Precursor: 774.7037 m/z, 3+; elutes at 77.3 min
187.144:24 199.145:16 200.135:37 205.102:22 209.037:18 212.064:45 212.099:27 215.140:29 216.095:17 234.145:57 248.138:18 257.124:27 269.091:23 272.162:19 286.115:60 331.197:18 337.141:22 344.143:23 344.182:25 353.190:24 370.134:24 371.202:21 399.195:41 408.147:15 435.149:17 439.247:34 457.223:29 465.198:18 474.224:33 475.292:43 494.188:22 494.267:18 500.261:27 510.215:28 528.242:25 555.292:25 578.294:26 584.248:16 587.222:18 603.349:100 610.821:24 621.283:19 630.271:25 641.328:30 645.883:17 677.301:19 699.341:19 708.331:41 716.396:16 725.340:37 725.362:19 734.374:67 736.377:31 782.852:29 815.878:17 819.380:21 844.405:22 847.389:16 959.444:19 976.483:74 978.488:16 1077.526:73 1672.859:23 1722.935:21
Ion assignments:
234.145 → y2
269.091 → b3-NH3
272.162 → internal-TLG
286.115 → b3
344.182 → internal-EIT
371.202 → a4
399.195 → b4
475.292 → y4
528.242 → b5
603.349 → y5
641.328 → b6
725.340 → b7-NH3
734.374 → y6
959.444 → y8-NH3
976.483 → y8
1077.526 → y9
What it could be:
1. GNNIEITLGSDMTNQMQQLSK | 99%
Formula: C94H160N28O36S2 | Error: -4.2 ppm | Bond coverage: 10 of 20 | Observed mass: 2321.089 Da | Order taken from the database: G1-N3, T7-M12, N14-Q15, Q18-L19, S20-K21

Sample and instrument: This one is from Rattus norvegicus. Conditions of this sample: strain: Sprague-Dawley; material: liver tissue. The peptides come from proteins digested with trypsin. Which instrument? impact II.